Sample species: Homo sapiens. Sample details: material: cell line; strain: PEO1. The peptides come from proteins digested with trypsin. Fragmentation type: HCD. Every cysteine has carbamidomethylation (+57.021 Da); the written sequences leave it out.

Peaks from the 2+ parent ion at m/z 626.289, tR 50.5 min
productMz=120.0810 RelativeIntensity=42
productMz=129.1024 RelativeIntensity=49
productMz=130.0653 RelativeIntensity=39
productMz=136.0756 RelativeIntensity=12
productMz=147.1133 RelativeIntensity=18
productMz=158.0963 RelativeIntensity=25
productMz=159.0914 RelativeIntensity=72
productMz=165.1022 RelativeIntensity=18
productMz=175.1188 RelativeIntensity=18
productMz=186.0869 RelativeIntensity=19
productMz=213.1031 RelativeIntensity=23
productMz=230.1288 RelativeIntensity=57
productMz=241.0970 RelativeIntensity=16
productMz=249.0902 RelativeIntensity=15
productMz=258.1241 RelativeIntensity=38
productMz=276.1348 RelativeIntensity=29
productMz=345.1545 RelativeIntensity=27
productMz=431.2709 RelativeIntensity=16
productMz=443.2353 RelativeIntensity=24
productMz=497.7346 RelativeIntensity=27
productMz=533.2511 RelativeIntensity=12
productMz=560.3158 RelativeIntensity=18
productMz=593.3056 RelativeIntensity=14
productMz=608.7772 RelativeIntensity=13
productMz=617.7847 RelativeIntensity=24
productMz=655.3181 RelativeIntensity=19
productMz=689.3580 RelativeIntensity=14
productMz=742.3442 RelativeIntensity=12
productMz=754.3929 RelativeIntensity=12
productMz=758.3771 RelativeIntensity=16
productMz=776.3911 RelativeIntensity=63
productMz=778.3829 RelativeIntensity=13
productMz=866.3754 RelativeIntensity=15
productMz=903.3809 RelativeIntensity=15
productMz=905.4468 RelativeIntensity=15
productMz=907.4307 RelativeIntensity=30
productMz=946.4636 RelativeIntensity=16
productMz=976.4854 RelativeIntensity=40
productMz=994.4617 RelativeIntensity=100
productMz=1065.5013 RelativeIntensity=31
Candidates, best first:
1. WASMSEEQRK, 0.99
Modifications: none | Chemical formula: C52H82N16O18S | Intensity explained: 57% | Cleavages seen: 8 of 9 | Protein: Tyrosine-protein kinase BAZ1B (BAZ1B, Q9UIG0) | Location: 535-544 | Organism: Homo sapiens | Observed mass: 1250.563 Da | Order not fixed by the main ion series: Q8-R9
Ion assignments: 147.1133 [y1], 431.2709 [y3], 560.3158 [y4], 689.3580 [y5], 776.3911 [y6], 907.4307 [y7], 994.4617 [y8], 497.7346 [y8++], 1065.5013 [y9], 533.2511 [y9++], 258.1241 [b2], 345.1545 [b3], 129.1024 [y1-H2O], 758.3771 [y6-H2O], 230.1288 [a2], 617.7847 [parent-NH3++], 159.0914 [imm W]